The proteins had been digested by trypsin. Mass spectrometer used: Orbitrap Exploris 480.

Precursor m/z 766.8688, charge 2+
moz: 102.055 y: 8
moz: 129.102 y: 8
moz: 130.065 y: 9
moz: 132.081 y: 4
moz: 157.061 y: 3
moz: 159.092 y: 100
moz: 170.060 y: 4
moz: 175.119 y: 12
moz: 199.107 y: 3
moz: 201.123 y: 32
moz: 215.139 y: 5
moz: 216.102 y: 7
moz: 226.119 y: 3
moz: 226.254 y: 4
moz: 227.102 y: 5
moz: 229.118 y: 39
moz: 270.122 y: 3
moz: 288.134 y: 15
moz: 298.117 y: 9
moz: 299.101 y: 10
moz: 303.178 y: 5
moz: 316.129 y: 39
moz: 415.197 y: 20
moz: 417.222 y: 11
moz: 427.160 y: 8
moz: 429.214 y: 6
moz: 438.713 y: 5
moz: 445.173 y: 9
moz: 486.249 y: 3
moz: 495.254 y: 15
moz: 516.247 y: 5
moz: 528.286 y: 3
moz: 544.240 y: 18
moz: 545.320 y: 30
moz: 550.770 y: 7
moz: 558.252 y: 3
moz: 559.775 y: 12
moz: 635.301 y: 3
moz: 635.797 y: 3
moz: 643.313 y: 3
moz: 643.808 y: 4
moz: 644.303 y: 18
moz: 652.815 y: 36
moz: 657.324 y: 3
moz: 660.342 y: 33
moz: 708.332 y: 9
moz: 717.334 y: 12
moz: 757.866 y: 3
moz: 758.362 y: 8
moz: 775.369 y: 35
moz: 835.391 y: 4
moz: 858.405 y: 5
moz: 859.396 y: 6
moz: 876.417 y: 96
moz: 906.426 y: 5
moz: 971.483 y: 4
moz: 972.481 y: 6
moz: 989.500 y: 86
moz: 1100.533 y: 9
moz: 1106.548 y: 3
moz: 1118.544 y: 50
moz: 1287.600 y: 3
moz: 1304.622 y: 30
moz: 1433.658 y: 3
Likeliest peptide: VEWELTDDKNQR (99%)
Modifications: none
Monoisotopic mass: 1531.7267 Da
Share of listed intensity explained: 91%
Bonds covered: 11 of 11
Peptide ends: one end was not made by the enzyme
Labelled peaks: 159.09 -> immonium W, 876.42 -> y7, 989.50 -> y8, 1118.54 -> y9, 229.12 -> b2, 316.13 -> int EW, 652.82 -> y10++, 775.37 -> y6, 660.34 -> y5, 201.12 -> a2, 545.32 -> y4, 1304.62 -> y10, 415.20 -> b3, 544.24 -> b4, 644.30 -> y10-NH3++, 495.25 -> y8++, 288.13 -> int EW-CO, 175.12 -> y1, 717.33 -> y11++, 559.78 -> y9++, 417.22 -> y3, 708.33 -> y11-H2O++, 298.12 -> int EW-H2O, 445.17 -> int EWE, 1100.53 -> y9-H2O, 102.06 -> immonium E, 427.16 -> int EWE-H2O, 550.77 -> y9-H2O++, 859.40 -> y7-NH3, 429.21 -> int WEL, 972.48 -> y8-NH3, 858.41 -> y7-H2O, 215.14 -> int LT, 303.18 -> y2, 516.25 -> a4, 438.71 -> y7++, 971.48 -> y8-H2O, 643.81 -> y10-H2O++, 757.87 -> p-H2O++, 528.29 -> y4-NH3, 1433.66 -> y11, 1287.60 -> y10-NH3, 486.25 -> y8-H2O++, 657.32 -> b5, 643.31 -> y5-NH3, 558.25 -> int EWEL